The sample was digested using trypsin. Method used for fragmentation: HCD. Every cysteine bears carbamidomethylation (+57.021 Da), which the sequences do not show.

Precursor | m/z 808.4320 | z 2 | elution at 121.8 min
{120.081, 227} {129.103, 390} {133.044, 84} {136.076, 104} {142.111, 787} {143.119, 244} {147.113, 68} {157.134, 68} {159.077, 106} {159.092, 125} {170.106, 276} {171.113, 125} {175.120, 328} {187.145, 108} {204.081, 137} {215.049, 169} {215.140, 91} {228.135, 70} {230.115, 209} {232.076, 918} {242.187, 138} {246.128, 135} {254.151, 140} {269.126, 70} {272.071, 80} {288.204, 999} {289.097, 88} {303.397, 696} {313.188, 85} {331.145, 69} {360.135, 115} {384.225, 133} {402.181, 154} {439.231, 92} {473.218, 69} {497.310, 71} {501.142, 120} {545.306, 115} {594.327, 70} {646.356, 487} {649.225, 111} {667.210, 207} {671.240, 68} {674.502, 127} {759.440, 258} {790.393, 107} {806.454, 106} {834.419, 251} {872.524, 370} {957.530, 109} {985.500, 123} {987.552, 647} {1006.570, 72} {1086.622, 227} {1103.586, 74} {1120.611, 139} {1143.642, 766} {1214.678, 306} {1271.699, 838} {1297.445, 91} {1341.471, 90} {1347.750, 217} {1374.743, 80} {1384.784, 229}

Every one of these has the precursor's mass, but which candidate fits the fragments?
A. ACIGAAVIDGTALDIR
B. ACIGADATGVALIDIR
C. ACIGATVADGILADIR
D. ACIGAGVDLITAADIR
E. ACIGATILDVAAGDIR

Chosen: D (ACIGAGVDLITAADIR).

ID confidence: high, 99%
Annotated peaks:
133.044  Imm-C(cam)
143.119  IG-CO internal
171.113  IG internal
175.120  y1
187.145  IT-CO internal
204.081  a2
215.140  IT internal
228.135  AGV internal
232.076  b2
288.204  y2
331.145  CIG internal
402.181  b4
473.218  b5
545.306  y5
646.356  y6
759.440  y7
872.524  y8
987.552  y9
1086.622  y10
1143.642  y11
1214.678  y12
1271.699  y13
1384.784  y14